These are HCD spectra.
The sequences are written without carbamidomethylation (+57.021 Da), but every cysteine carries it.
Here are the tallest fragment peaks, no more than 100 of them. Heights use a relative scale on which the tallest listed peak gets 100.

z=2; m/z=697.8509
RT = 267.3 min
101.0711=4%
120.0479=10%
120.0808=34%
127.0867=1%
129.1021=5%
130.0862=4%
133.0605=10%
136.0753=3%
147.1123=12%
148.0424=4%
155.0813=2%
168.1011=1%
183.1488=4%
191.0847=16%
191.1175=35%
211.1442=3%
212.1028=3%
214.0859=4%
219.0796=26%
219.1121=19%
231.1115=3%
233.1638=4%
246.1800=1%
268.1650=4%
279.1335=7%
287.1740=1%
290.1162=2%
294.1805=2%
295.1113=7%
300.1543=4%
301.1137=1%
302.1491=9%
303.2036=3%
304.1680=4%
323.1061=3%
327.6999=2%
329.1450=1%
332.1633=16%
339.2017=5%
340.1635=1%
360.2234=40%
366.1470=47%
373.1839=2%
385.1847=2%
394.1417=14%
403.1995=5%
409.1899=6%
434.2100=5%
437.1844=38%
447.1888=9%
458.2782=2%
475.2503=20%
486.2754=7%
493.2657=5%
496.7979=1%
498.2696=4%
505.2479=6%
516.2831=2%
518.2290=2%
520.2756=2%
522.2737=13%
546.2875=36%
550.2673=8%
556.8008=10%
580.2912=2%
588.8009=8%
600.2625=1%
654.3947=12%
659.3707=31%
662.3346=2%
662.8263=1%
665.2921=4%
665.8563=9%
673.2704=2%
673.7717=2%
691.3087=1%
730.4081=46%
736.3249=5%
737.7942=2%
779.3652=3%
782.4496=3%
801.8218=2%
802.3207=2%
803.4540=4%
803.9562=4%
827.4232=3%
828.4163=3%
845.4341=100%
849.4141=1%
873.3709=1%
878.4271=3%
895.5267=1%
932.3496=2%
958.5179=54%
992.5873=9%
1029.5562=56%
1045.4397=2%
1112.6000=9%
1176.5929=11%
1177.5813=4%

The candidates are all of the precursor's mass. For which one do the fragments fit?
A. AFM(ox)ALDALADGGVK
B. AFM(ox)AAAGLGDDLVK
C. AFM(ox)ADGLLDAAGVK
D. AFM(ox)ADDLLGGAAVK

A, AFM(ox)ALDALADGGVK.

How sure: 99%
Assigned peaks: Imm-F at 120.0808, y1-H2O at 129.1021, y1-NH3 at 130.0862, y1 at 147.1123, int(M(ox)A-CO) at 191.0847, a2 at 191.1175, int(M(ox)A) at 219.0796, b2 at 219.1121, y2 at 246.1800, int(FM(ox)) at 295.1113, int(ALD) at 300.1543, int(ADGG) at 301.1137, b3-CH4SO at 302.1491, y3 at 303.2036, int(DGGV) at 329.1450, int(M(ox)AL) at 332.1633, y4 at 360.2234, b3 at 366.1470, b4-CH4SO at 373.1839, a4 at 409.1899, b4 at 437.1844, int(M(ox)ALD) at 447.1888, y5 at 475.2503, a5 at 522.2737, y6 at 546.2875, b5 at 550.2673, y12-CH4SO^2 at 556.8008, y12-NH3^2 at 580.2912, y12^2 at 588.8009, y7 at 659.3707, y13^2 at 662.3346, b6 at 665.2921, p-CH4SO^2 at 665.8563, y8 at 730.4081, b7 at 736.3249, y9-H2O at 827.4232, y9 at 845.4341, b8 at 849.4141, y10 at 958.5179, y11 at 1029.5562, y12 at 1176.5929